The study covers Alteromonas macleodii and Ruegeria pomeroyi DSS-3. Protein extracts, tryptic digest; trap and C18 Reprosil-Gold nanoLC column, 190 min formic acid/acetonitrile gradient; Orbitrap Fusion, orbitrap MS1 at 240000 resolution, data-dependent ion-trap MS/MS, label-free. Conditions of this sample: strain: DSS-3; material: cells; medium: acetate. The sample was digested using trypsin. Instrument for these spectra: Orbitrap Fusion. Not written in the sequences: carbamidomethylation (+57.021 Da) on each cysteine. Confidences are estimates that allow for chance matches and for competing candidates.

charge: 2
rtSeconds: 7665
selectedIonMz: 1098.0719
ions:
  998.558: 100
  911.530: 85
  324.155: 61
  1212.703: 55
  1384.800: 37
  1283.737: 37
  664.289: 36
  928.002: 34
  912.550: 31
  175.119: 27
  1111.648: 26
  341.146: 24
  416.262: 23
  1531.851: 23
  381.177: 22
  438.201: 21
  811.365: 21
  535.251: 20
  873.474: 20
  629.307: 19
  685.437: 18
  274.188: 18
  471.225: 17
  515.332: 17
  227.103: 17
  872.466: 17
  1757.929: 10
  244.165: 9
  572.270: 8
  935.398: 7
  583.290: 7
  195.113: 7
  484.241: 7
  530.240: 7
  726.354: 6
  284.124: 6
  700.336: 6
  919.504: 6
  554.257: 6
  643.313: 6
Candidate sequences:
#1 [Gln->pyro-Glu]-QTAGPPEFTATLSPEGLVQLR | 99%
Precursor error: +1.0 ppm | Intensity explained: 78% | Source protein: OmpA domain protein (SPO3631, Q5LMD3) | Position in protein: 348-368 | Organism: Ruegeria pomeroyi | Residues the ladder does not order: Q1-A3, P14-E15, G16-L17, Q19-L20
Fragment assignments: 175.12 is y1 | 195.11 is int PP | 227.10 is int PE | 284.12 is b3 | 324.16 is int PPE | 341.15 is b4 | 381.18 is int GPPE | 416.26 is y3 | 438.20 is b5 | 471.23 is int PPEF | 515.33 is y4 | 535.25 is b6 | 572.27 is int PPEFT | 643.31 is int PPEFTA | 664.29 is b7 | 685.44 is y6 | 811.37 is b8 | 911.53 is y8 | 928.00 is y17++ | 998.56 is y9 | 1111.65 is y10 | 1212.70 is y11 | 1283.74 is y12 | 1531.85 is y14 | 1757.93 is y16